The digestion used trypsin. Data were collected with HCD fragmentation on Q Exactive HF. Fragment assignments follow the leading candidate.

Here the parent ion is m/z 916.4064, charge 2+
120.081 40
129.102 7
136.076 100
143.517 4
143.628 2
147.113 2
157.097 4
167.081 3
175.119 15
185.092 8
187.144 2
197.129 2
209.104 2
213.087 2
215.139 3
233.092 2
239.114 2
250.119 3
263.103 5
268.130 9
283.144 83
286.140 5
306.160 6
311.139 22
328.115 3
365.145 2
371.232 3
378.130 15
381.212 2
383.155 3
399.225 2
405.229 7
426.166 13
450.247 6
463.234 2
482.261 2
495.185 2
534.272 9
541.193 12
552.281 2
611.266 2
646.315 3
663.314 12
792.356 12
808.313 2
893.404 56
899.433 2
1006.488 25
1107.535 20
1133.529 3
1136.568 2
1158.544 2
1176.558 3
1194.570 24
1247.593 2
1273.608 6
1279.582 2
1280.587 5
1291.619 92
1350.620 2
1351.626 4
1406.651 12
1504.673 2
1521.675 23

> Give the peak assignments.
175.12 = y1, 306.16 = y2, 405.23 = y3, 534.27 = y4, 663.31 = y5, 792.36 = y6, 893.40 = y7, 1006.49 = y8, 1107.54 = y9, 1194.57 = y10, 1291.62 = y11, 646.32 = y11 2+, 1406.65 = y12, 1521.68 = y13, 311.14 = b2, 426.17 = b3, 541.19 = b4, 1176.56 = y10-H2O, 1273.61 = y11-H2O, 808.31 = b7-H2O, 283.14 = a2, 157.10 = internal PS-CO, 167.08 = internal PS-H2O, 185.09 = internal PS, 187.14 = internal TI-CO, 197.13 = internal TI-H2O, 213.09 = internal DP, 215.14 = internal TI, 263.10 = internal FD, 268.13 = internal PST-H2O, 286.14 = internal PST, 328.12 = internal DDP, 378.13 = internal FDD, 399.23 = internal PSTI, 120.08 = F immonium, 136.08 = Y immonium

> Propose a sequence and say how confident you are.
YFDDPSTITEEEVMR [high, 99%]

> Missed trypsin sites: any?
There are none.

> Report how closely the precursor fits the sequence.
The error is 0.0 ppm, given a calculated m/z of 916.4064.